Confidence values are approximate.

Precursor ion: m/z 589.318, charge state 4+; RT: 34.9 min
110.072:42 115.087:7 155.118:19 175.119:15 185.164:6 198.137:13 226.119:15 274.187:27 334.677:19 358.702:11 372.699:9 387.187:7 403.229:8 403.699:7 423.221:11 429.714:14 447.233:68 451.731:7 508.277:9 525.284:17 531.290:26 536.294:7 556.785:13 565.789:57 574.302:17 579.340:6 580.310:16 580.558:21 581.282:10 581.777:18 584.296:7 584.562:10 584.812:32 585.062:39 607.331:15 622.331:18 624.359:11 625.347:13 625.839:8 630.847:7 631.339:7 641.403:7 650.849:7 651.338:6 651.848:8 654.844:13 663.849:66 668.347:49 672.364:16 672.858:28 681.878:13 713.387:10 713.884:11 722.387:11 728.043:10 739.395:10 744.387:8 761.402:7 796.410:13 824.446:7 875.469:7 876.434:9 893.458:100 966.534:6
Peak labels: {"175.119": "y1+ +R", "274.187": "y2+ +V", "403.229": "y3+ +E", "531.290": "y4+ +Q", "668.347": "y5+ +H", "334.677": "y5++", "796.410": "y6+ +Q", "893.458": "y7+ +P", "447.233": "y7++", "625.347": "b5+", "631.339": "b11++", "651.338": "b17+++", "876.434": "y7-NH3+", "536.294": "b4-H2O+", "607.331": "b5-H2O+", "744.387": "b6-H2O+", "372.699": "b6-H2O++", "423.221": "b7-H2O++", "451.731": "b8-H2O++", "508.277": "b9-H2O++", "565.789": "b10-H2O++", "622.331": "b11-H2O++", "672.858": "b12-H2O++", "722.387": "b13-H2O++", "584.812": "precursor-H2O++++", "585.062": "precursor-NH3++++", "226.119": "internal-PQ", "387.187": "internal-TGLD", "110.072": "imm. H"}
Proposed peptide: (ac)-RLQNAHTGLDLTVPQHQEVR, strong
Mods: acetylation on the N-terminus; Formula: C100H164N34O32; Monoisotopic mass: 2353.2251 Da; From protein: HCLS1-binding protein 3 (HS1BP3, Q53T59); Species: Homo sapiens; Precursor neutral mass: 2353.243 Da

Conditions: Material from Homo sapiens was analysed. Digested with trypsin. Precursors were fragmented using HCD.